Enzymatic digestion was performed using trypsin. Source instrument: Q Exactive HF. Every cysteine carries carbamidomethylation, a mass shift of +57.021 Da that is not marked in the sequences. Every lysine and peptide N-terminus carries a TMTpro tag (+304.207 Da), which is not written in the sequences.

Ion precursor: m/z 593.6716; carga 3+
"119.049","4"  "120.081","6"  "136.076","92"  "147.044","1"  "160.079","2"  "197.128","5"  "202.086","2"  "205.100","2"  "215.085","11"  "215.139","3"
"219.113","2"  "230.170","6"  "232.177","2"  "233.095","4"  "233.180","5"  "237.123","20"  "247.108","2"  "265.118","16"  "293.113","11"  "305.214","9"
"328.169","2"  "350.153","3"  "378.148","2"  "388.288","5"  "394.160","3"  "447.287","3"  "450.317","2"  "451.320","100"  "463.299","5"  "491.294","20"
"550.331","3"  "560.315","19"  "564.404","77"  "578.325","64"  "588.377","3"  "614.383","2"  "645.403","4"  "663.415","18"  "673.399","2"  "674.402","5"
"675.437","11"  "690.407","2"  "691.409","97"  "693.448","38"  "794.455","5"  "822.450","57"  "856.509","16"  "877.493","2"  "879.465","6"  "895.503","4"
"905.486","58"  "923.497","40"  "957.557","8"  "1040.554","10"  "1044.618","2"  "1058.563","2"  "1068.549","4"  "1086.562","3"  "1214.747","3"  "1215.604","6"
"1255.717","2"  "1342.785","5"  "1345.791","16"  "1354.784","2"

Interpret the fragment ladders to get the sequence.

The neutral mass is 1777.993 Da for the 3+ precursor at m/z 593.6716.

Take water plus a proton (19.018) as the start and read the y series from the C-terminus:
y1 451.320: +432.302 = K(+304.21)
y2 564.404: +113.084 = L/I
y3 693.448: +129.044 = E
y4 856.509: +163.061 = Y
y5 957.557: +101.048 = T
Taking the last y ion from MH+ leaves 821.44 = a gap, left open

b ladder (N-terminus first), start = proton (1.007):
b1 491.294: +490.287 = W with the terminal +304.21
b2 578.325: +87.031 = S
b3 691.409: +113.084 = L/I
b4 822.450: +131.041 = M
b5 923.497: +101.047 = T
b6 1086.562: +163.065 = Y
b7 1215.604: +129.042 = E
From the final b ion to the full peptide (MH+, water subtracted): 545.39 = a gap that fits K(+304.21) + L/I (order open)

The matched sequence, WSIMTYELK, has a theoretical mass of 1777.993 Da. The steps do not tell L from I, so the letters chosen there are not shown by the ladders.

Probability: 99%
Fragment matches: 451.320 = y1; 691.409 = b3; 136.076 = imm(Y); 564.404 = y2; 578.325 = b2; 905.486 = b5-H2O; 822.450 = b4; 923.497 = b5; 693.448 = y3; 237.123 = internal-TY-CO; 491.294 = b1; 560.315 = b2-H2O; 663.415 = a3; 265.118 = internal-TY; 856.509 = y4; 215.085 = internal-MT-H2O; 675.437 = y3-H2O; 293.113 = internal-YE; 305.214 = cleaved tag; 957.557 = y5; 1215.604 = b7; 463.299 = a1; 794.455 = a4; 1068.549 = b6-H2O; 233.095 = internal-MT; 895.503 = a5; 394.160 = internal-TYE; 550.331 = a2; 1086.562 = b6; 673.399 = b3-H2O; 205.100 = internal-MT-CO; 1058.563 = a6; 247.108 = internal-TY-H2O